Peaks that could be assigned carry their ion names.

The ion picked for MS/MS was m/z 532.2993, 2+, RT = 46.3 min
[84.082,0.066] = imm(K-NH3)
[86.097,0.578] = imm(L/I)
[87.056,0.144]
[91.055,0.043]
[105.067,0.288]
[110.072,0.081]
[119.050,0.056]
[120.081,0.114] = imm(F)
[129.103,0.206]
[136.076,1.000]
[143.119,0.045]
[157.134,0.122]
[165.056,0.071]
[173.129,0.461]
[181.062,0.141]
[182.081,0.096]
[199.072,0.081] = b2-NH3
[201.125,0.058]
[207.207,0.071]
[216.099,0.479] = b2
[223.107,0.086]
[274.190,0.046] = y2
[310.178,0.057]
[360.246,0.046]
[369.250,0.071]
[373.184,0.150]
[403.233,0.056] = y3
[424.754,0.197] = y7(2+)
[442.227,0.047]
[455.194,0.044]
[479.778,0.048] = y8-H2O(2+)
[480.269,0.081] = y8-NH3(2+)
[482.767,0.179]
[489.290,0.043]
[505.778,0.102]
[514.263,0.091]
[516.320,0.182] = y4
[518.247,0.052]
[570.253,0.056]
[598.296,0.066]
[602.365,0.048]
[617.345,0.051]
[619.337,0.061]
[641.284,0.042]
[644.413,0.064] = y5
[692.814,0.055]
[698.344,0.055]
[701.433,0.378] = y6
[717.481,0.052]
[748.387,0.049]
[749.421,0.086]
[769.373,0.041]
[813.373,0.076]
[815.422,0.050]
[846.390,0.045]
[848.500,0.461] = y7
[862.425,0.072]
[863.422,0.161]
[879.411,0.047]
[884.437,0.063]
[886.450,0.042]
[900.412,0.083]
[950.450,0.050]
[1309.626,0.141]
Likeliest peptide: SQFGKLERV (99%)
Formula: C47H78N14O14 | Theoretical neutral mass: 1062.5822 Da | Error: +1.7 ppm | Bonds covered: 6 of 8 | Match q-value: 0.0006 | Species: Homo sapiens | Order not shown by the fragments: S1-Q2, R8-V9

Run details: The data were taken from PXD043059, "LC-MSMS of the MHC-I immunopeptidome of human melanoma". The sample derives from Homo sapiens. Sample conditions: extract: MHC class I immunoprecipitated peptides. The workflow contained no protease digestion step. The data come from orbitrap.